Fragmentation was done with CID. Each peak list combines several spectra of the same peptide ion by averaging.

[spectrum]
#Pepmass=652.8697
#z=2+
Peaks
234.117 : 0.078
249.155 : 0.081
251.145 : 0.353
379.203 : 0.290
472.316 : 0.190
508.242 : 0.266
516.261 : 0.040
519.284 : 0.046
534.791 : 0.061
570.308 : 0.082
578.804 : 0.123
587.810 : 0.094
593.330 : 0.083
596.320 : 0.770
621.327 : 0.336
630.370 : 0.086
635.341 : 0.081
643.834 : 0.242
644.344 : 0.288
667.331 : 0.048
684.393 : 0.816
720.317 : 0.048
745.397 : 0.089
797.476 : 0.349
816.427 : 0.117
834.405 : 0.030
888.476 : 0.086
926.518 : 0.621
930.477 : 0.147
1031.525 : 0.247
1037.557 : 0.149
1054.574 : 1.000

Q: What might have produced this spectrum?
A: LHQELPDAILR
Match confidence: 0.99

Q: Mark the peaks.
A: 251.145 -> b2; 379.203 -> b3; 472.316 -> y4; 508.242 -> b4; 587.810 -> y10-NH3^2+; 593.330 -> a5; 596.320 -> y10^2+; 621.327 -> b5; 644.344 -> parent-NH3^2+; 684.393 -> y6; 797.476 -> y7; 926.518 -> y8; 1037.557 -> y9-NH3; 1054.574 -> y9

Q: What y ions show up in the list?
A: y4, y6, y7, y8, y9 and y10.